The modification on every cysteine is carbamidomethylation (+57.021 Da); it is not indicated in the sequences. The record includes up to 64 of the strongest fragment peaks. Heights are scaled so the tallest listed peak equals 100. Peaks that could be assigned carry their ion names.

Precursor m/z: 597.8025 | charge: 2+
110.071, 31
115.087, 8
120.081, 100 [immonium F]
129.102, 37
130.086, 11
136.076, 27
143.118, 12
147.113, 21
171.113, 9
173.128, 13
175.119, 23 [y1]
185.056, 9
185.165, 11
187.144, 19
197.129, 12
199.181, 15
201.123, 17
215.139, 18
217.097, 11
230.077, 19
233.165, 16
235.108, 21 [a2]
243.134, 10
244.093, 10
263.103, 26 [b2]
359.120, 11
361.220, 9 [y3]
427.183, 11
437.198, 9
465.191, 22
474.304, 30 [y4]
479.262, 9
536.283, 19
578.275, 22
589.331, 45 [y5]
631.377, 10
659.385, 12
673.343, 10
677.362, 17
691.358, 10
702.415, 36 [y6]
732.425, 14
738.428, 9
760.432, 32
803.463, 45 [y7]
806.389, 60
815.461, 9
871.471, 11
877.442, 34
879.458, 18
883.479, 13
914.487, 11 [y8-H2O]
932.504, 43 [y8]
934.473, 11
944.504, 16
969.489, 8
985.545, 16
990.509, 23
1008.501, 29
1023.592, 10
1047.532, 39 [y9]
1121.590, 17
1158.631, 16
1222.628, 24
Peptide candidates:
1. FDETIDLSVR (confident)
PTMs: none; Chemical formula: C52H83N13O19; Bonds covered: 8 of 9; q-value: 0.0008

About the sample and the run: The peptides come from proteins digested with trypsin. Data were collected on Orbitrap Exploris 480.